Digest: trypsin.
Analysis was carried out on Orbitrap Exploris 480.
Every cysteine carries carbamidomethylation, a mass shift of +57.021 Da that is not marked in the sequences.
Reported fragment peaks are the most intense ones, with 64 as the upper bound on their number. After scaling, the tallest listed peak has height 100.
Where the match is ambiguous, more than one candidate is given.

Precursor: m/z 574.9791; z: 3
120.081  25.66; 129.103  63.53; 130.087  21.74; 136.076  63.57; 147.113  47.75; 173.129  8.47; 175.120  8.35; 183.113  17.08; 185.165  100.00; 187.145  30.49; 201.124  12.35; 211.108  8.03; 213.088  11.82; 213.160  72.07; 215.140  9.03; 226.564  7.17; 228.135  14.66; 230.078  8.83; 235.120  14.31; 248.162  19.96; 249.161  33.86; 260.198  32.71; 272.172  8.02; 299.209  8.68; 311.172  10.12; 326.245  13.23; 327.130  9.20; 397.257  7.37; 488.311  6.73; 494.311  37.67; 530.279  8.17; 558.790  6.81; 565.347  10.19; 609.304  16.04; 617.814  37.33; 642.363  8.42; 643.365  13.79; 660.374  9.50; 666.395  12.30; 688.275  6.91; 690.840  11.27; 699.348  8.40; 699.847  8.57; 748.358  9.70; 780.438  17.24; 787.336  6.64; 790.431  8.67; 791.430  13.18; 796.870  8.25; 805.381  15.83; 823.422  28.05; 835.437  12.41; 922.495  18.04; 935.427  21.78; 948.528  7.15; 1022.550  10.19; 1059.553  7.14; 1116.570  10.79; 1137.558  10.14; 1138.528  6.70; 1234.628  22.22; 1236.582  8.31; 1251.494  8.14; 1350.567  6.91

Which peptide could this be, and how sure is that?
1) IVLYPDNQNTAPHLK: 99%

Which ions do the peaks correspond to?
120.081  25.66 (unknown); 129.103  63.53 (y1-H2O); 130.087  21.74 (y1-NH3); 136.076  63.57 (Y immonium); 147.113  47.75 (y1); 173.129  8.47 (unknown); 175.120  8.35 (unknown); 183.113  17.08 (unknown); 185.165  100.00 (a2); 187.145  30.49 (unknown); 201.124  12.35 (unknown); 211.108  8.03 (unknown); 213.088  11.82 (internal PD); 213.160  72.07 (b2); 215.140  9.03 (unknown); 226.564  7.17 (unknown); 228.135  14.66 (unknown); 230.078  8.83 (internal DN); 235.120  14.31 (internal PH); 248.162  19.96 (unknown); 249.161  33.86 (unknown); 260.198  32.71 (y2); 272.172  8.02 (unknown); 299.209  8.68 (unknown); 311.172  10.12 (unknown); 326.245  13.23 (b3); 327.130  9.20 (internal PDN); 397.257  7.37 (y3); 488.311  6.73 (unknown); 494.311  37.67 (y4); 530.279  8.17 (unknown); 558.790  6.81 (unknown); 565.347  10.19 (y5); 609.304  16.04 (y11-NH3++); 617.814  37.33 (y11++); 642.363  8.42 (unknown); 643.365  13.79 (unknown); 660.374  9.50 (unknown); 666.395  12.30 (y6); 688.275  6.91 (unknown); 690.840  11.27 (unknown); 699.348  8.40 (y12++); 699.847  8.57 (y12++ iso1); 748.358  9.70 (unknown); 780.438  17.24 (y7); 787.336  6.64 (unknown); 790.431  8.67 (unknown); 791.430  13.18 (unknown); 796.870  8.25 (unknown); 805.381  15.83 (unknown); 823.422  28.05 (unknown); 835.437  12.41 (unknown); 922.495  18.04 (unknown); 935.427  21.78 (unknown); 948.528  7.15 (unknown); 1022.550  10.19 (y9); 1059.553  7.14 (unknown); 1116.570  10.79 (unknown); 1137.558  10.14 (unknown); 1138.528  6.70 (unknown); 1234.628  22.22 (y11); 1236.582  8.31 (unknown); 1251.494  8.14 (unknown); 1350.567  6.91 (unknown)